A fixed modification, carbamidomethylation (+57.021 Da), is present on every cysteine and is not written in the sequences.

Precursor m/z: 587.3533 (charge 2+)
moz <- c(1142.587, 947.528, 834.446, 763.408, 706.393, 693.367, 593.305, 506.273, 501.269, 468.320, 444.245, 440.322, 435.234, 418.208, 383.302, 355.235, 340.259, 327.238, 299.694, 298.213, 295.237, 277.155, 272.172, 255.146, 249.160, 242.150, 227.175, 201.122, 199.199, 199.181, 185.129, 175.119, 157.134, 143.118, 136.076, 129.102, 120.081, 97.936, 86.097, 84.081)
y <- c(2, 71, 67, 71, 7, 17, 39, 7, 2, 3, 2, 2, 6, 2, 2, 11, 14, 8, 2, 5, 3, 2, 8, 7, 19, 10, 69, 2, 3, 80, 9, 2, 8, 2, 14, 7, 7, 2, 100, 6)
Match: LIIAGISAYPR
Assignment confidence: 99%
Modifications: none | Chemical formula: C55H92N14O14 | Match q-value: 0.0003 | Protein match: Serine hydroxymethyltransferase (NEMVEDRAFT_v1g129467, A7SS63) | Species: Nematostella vectensis | Precursor neutral mass: 1172.692 Da | Stretches of unproven order: none
Fragment matches:
Imm-L/I 86.10
Imm-Y 136.08
internal IA-CO 157.13
y1 175.12
internal IA 185.13
a2 199.18
internal IS 201.12
b2 227.18
internal IAG 242.15
y2-NH3 255.15
y2 272.17
internal IIA 298.21
b3 340.26
internal IIAG 355.24
y3-NH3 418.21
y3 435.23
a5 440.32
b5 468.32
y4 506.27
y5 593.31
y6 706.39
y7 763.41
y8 834.45
y9 947.53

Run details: The sample was obtained from Nematostella vectensis. Enzyme used for proteolysis: trypsin. Instrument: Q Exactive. These are deconvoluted peaks, so an ion of higher charge, the precursor included, can appear at its 1+ m/z.